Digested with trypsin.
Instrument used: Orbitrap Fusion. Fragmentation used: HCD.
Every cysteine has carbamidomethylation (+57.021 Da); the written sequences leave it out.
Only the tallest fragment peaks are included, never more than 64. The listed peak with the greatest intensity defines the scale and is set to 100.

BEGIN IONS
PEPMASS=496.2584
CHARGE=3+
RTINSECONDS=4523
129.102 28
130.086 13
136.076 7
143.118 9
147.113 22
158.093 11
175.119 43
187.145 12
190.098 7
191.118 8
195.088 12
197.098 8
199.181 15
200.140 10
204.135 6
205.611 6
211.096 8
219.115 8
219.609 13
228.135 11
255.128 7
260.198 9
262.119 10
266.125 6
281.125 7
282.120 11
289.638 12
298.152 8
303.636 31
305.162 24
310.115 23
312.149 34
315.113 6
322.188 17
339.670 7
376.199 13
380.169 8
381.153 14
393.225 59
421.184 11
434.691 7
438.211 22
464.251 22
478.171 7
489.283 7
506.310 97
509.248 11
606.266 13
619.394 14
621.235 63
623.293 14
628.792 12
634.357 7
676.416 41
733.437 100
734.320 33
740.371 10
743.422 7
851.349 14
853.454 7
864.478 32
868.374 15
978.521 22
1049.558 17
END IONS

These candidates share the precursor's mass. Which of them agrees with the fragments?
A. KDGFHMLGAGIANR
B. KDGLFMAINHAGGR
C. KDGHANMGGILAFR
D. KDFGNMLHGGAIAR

Answer C: KDGHANMGGILAFR.

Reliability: secure, 99%
Fragment matches:
m/z 733.437: y7
m/z 506.310: y4
m/z 393.225: y3
m/z 175.119: y1
m/z 676.416: y6
m/z 312.149: b6²⁺
m/z 864.478: y8
m/z 303.636: b6-NH3²⁺
m/z 305.162: y2-NH3
m/z 310.115: internal DGH
m/z 978.521: y9
m/z 438.211: b4
m/z 1049.558: y10
m/z 322.188: y2
m/z 868.374: b9
m/z 619.394: y5
m/z 381.153: internal DGHA
m/z 851.349: b9-NH3
m/z 623.293: b6
m/z 376.199: y3-NH3
m/z 219.609: b4²⁺
m/z 606.266: b6-NH3
m/z 195.088: internal GH
m/z 228.135: internal GGI
m/z 158.093: y1-NH3
m/z 509.248: b5
m/z 421.184: b4-NH3
m/z 211.096: b4-NH3²⁺
m/z 219.115: internal AF
m/z 380.169: internal GHAN
m/z 191.118: internal AF-CO
m/z 255.128: b5²⁺
m/z 434.691: b9²⁺
m/z 489.283: y4-NH3
m/z 266.125: internal GHA